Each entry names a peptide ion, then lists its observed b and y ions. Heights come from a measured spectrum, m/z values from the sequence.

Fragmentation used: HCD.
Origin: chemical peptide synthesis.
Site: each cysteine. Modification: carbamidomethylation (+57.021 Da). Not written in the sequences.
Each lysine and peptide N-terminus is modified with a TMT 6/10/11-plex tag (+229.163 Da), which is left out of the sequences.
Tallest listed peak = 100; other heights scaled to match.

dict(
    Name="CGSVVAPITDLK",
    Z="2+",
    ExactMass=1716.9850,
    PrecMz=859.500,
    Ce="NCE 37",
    mz=[376.276,390.201,447.222,489.360,534.254,604.387,633.323,705.434,732.391,803.428,818.518,900.481,915.571,986.608,1013.565,1085.677,1114.613,1184.745,1229.640,1328.799,1342.724],
    intensity=[65,26,13,100,59,17,83,26,88,81,5,3,73,39,8,17,4,4,20,6,4],
    annotation=["y1","b1","b2","y2","b3","y3","b4","y4","b5","b6","y5","b7","y6","y7","b8","y8","b9","y9","b10","y11","b11"]
)

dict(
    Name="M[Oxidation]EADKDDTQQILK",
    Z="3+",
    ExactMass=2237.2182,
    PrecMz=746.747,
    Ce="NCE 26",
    mz=[376.276,377.206,489.360,506.248,525.289,577.285,582.802,602.444,640.316,690.839,692.312,730.502,754.869,773.964,818.898,831.477,858.561,866.996,875.440,931.517,931.982,959.609,1074.636,1189.663],
    intensity=[26,6,37,6,5,3,40,21,100,11,24,16,18,73,28,5,8,17,27,12,22,58,18,2],
    annotation=["y1","b1","y2","b2","b5^2+","b3","b6^2+","y3","b7^2+","b8^2+","b4","y4","b9^2+","y9^2+","b10^2+","y10^2+","y5","y11^2+","b11^2+","y12^2+","b12^2+","y6","y7","y8"]
)

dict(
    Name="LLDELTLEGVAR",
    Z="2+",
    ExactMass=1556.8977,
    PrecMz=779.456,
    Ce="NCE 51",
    mz=[175.119,246.156,343.254,345.224,402.246,456.338,531.289,571.365,644.373,700.408,745.420,813.492,858.504,914.540,987.547,1102.574],
    intensity=[100,14,93,4,39,51,5,100,5,81,3,22,3,10,5,1],
    annotation=["y1","y2","b1","y3","y4","b2","y5","b3","y6","b4","y7","b5","y8","b6","y9","y10"]
)

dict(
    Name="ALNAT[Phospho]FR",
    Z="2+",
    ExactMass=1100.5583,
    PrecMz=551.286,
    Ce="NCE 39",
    mz=[175.119,301.207,322.187,414.291,528.334,599.371],
    intensity=[100,46,60,33,59,27],
    annotation=["y1","b1","y2","b2","b3","b4"]
)